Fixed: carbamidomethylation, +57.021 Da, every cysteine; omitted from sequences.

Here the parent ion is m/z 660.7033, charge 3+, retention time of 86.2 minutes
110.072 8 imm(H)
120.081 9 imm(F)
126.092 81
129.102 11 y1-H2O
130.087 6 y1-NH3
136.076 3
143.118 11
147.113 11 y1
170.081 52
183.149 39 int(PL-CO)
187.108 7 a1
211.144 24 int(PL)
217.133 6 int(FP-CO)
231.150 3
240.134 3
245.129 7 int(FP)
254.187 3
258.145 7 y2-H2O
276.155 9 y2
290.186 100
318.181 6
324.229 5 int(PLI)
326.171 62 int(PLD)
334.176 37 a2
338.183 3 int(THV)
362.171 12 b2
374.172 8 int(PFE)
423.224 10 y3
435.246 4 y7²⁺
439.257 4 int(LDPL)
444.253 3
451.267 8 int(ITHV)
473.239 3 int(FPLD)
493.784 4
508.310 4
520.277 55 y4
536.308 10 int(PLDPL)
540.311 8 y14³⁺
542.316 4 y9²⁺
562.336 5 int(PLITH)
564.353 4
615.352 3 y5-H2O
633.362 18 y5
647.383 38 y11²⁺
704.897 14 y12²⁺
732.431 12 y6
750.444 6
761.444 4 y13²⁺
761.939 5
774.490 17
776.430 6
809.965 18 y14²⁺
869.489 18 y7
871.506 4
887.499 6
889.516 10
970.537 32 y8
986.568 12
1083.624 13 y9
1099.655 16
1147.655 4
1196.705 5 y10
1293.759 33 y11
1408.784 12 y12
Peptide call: K(mal)FPLDPLITHVLPFEK
Estimated confidence: firm, 99%
Competing matches: none
Mods: malonylation on K1
Intensity explained: 62%
Cleavages seen: 14 of 15
Source protein: Alcohol dehydrogenase 1 (Adh1, P00329)
Organism: Mus musculus

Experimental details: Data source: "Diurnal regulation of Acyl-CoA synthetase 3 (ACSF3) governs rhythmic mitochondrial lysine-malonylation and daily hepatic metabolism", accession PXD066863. Sample origin: Mus musculus. The study asks how the mitochondrial enzyme ACSF3 drives daily rhythms of protein lysine malonylation and hepatic metabolism. Livers from control shRNA and Acsf3 knockdown mice were collected around the clock, spiked with a common heavy SILAC liver reference, and malonylated peptides were enriched and quantified. Conditions of this sample: material: liver; genotype: Acsf3 knockdown (sh-Acsf3); time: 21 hour; extract: anti-malonyl-lysine antibody enrichment; spike-in: heavy SILAC liver reference mix. Digestion was done with trypsin. Fragment spectra were generated by HCD and measured on Orbitrap Exploris 480.